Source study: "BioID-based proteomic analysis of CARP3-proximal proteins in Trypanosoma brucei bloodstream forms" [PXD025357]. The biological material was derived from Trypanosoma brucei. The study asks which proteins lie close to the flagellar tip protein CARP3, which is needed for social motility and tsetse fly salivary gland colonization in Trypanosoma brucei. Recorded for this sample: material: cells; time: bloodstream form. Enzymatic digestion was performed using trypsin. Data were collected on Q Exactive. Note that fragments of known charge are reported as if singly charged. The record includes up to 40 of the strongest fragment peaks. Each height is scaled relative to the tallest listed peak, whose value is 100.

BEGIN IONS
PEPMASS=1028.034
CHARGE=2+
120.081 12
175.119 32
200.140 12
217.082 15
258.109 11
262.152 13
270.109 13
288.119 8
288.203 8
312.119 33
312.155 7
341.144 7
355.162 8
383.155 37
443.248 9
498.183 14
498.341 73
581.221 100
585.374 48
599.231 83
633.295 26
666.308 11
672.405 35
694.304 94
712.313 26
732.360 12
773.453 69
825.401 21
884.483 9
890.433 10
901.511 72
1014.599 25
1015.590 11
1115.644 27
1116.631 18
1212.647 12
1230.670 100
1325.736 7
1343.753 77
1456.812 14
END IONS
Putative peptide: (-17.03)-QEAADTLLDTLQTSSPIIR
Assignment confidence: 0.99
Modifications: cyclisation to pyroglutamate on the N-terminus; Matched intensity: 86%; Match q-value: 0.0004; Neutral mass: 2054.053 Da; Order not fixed by the main ion series: Q1-A3, P16-I17
Identified fragments:
y1: 175.12
DT internal: 217.08
AAD internal: 258.11
ADT-H2O internal: 270.11
ADT internal: 288.12
y2: 288.20
b3: 312.12
a4: 355.16
b4: 383.16
DTLL internal: 443.25
b5: 498.18
y4: 498.34
b6-H2O: 581.22
y5: 585.37
b6: 599.23
y6: 672.41
b7-H2O: 694.30
b7: 712.31
y7: 773.45
b8: 825.40
y8-NH3: 884.48
y8: 901.51
y9: 1014.60
y10: 1115.64
y11: 1230.67
y12-H2O: 1325.74
y12: 1343.75